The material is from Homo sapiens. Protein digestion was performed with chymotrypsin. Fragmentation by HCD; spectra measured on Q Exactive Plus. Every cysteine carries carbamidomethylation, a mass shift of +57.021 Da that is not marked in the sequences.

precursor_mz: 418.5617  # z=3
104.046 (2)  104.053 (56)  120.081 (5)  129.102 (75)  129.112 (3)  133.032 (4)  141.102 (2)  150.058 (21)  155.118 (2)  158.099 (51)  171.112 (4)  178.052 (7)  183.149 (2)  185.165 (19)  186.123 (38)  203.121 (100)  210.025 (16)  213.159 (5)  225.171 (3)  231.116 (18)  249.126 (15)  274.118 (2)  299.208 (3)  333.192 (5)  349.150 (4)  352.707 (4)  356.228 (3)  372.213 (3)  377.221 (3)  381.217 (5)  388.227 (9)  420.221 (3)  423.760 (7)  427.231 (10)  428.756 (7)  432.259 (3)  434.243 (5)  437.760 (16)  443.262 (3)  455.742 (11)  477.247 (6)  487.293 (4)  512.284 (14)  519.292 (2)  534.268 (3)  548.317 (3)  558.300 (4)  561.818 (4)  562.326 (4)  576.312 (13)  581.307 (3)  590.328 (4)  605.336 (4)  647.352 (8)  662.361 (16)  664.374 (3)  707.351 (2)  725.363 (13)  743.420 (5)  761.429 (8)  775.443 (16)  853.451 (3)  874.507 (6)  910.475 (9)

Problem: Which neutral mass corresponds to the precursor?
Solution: 1252.663 Da, which is the difference m/z − 1.00728 multiplied by 3.

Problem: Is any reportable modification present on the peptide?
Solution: No, none.

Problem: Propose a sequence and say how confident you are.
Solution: MVLGKGSFGKVM
Estimated confidence: firm

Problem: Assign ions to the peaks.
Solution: {"imm M": 104.053, "imm F": 120.081, "y1": 150.058, "int(LG)": 171.112, "int(VL-CO)": 185.165, "int(GK)": 186.123, "a2": 203.121, "int(VL)": 213.159, "b2": 231.116, "y2": 249.126, "int(LGK)": 299.208, "int(FGK)": 333.192, "int(GSFG)": 349.150, "int(LGKG)": 356.228, "y3": 377.221, "int(KGSF)": 420.221, "y8++": 427.231, "int(FGKV)": 432.259, "y4": 434.243, "y9++": 455.742, "y10++": 512.284, "y11++": 561.818, "y5": 581.307, "y7-H2O": 707.351, "y7": 725.363, "y8": 853.451, "y9": 910.475}

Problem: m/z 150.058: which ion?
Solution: That peak, m/z 150.058, is y1: the last residue (M), charge 1+.